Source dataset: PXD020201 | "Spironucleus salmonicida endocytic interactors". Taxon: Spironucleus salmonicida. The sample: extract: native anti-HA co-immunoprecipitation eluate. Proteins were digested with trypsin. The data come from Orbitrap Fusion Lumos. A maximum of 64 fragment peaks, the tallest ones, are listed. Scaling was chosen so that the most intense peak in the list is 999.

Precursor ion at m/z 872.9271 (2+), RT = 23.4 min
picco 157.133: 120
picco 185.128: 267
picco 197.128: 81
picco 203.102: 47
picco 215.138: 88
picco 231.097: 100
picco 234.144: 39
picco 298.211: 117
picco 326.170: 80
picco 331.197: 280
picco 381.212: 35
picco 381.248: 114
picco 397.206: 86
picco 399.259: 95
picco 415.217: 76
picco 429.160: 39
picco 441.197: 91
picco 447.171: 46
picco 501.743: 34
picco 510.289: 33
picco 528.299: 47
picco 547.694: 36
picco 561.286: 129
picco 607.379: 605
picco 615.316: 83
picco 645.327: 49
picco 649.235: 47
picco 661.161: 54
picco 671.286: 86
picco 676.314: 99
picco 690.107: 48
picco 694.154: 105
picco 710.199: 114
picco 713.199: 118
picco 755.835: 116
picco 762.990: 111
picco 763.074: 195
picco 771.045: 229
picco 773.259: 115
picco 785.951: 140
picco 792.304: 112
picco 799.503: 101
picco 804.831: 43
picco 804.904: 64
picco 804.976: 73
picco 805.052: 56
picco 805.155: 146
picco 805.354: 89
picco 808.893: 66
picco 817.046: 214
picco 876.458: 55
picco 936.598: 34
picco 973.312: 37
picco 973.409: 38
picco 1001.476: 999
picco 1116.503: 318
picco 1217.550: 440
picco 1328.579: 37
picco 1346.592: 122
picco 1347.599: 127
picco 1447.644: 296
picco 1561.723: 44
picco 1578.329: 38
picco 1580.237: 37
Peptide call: ALITETDPVEDTEPSK, near certain
Modifications: none | Formula: C74H121N17O31 | Monoisotopic mass: 1743.8414 Da | Mass error: -1.0 ppm | Explained intensity: 55% | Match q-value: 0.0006 | Organism: Spironucleus salmonicida
Fragment ions: 157.133 (a2); 185.128 (b2); 197.128 (PV internal); 203.102 (TE-28 internal); 215.138 (IT internal); 231.097 (TE internal); 234.144 (y2); 298.211 (b3); 326.170 (PVE internal); 331.197 (y3); 381.248 (b4-18); 399.259 (b4); 441.197 (DPVE internal); 447.171 (TETD internal); 510.289 (b5-18); 528.299 (b5); 561.286 (y5); 671.286 (PVEDTE internal); 676.314 (y6); 805.354 (y7); 1001.476 (y9); 1116.503 (y10); 1217.550 (y11); 1328.579 (y12-18); 1346.592 (y12); 1347.599 (y12 iso1); 1447.644 (y13)